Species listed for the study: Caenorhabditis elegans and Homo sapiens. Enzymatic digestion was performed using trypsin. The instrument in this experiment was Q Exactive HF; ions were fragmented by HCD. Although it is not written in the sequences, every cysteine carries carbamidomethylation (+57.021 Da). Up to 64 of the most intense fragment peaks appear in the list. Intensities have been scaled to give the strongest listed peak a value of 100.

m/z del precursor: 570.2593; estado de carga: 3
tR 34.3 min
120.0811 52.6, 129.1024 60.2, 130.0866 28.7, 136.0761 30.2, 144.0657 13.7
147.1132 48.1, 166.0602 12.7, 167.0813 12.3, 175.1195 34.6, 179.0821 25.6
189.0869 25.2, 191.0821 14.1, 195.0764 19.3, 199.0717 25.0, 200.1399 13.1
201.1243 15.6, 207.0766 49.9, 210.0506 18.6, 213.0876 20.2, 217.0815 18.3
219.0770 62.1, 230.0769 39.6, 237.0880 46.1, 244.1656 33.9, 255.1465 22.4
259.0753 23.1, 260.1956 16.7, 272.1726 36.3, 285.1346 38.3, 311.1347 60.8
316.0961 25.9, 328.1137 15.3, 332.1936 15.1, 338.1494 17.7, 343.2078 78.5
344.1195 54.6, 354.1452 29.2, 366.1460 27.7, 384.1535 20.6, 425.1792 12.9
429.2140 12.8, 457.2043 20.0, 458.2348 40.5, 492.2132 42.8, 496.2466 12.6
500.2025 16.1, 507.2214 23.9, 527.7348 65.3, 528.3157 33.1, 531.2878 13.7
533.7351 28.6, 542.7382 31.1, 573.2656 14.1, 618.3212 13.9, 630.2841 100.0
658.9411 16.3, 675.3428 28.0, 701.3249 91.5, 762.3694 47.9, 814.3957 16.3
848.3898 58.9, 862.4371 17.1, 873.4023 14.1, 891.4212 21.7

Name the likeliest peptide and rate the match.
* DTETASNVESGSSTAPR | confident, 99%

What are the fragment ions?
y1 175.1195
a2 189.0869
b2-H2O 199.0717
b2 217.0815
y2-NH3 255.1465
y2 272.1726
b3-H2O 328.1137
y3 343.2078
b5-H2O 500.2025
y5 531.2878
y6 618.3212
y7 675.3428
y8 762.3694
y9-H2O 873.4023
y9 891.4212

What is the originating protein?
ABC-type antigen peptide transporter (haf-2, O02086, Caenorhabditis elegans), residues 174 to 190.